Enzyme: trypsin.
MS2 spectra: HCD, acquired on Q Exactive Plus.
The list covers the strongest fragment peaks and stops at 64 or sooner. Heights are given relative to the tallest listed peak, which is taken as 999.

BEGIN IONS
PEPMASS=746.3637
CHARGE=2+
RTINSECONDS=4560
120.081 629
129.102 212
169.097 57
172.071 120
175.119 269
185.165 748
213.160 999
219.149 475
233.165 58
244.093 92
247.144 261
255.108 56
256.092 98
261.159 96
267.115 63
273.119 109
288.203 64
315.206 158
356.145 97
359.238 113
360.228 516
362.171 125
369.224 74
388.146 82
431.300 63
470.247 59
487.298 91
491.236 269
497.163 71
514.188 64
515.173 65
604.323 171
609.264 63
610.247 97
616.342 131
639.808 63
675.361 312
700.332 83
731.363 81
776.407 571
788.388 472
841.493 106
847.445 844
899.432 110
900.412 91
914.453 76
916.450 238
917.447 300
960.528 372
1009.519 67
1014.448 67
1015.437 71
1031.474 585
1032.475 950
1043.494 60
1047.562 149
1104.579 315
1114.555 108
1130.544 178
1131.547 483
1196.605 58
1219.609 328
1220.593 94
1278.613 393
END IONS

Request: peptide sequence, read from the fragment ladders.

The precursor appears at m/z 746.3637 with charge 2+; its neutral mass is 1490.713 Da.

y series, C-terminal residue first, counted from water plus a proton (19.018):
y1 175.119: +156.101 = R
y 491.236: +316.117 = tentatively C(+57.02) + R, order unknown
y 604.323: +113.087 = L/I
y 675.361: +71.038 = A
y 776.407: +101.046 = T
y 847.445: +71.038 = A
y 960.528: +113.083 = L/I
y 1047.562: +87.034 = S
y 1104.579: +57.017 = G
y 1219.609: +115.030 = D
Gap from the last y ion to MH+: 272.11 = a stretch of undetermined residues

Starting from a proton (1.007), the b series reads from the N-terminus:
b2 172.071: +171.064 = tentatively G + N, order unknown
b3 273.119: +101.048 = T
b4 388.146: +115.027 = D

From these steps alone: <gap 171.064>TDGSLATAL<gap 316.117>R. L is written for L/I.

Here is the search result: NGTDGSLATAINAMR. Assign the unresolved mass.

- NG: calculated 171.064, observed 171.064
- NAM: calculated 316.121, observed 316.117
Peptide mass: 1490.715 Da (calculated).

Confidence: almost certain
Peak annotations: 172.071 b2 | 175.119 y1 | 255.108 b3-H2O | 256.092 b3-NH3 | 273.119 b3 | 388.146 b4 | 491.236 y4 | 514.188 b6-H2O | 515.173 b6-NH3 | 604.323 y5 | 675.361 y6 | 776.407 y7 | 847.445 y8 | 960.528 y9 | 1047.562 y10 | 1104.579 y11 | 1219.609 y12
Looks chimeric with: VLFVDQGDEQALR [z=2] - 213.160 b2 | 288.203 y2 | 359.238 y3 | 360.228 b3 | 487.298 y4 | 616.342 y5 | 731.363 y6 | 788.388 y7 | 916.450 y8 | 1031.474 y9 | 1130.544 y10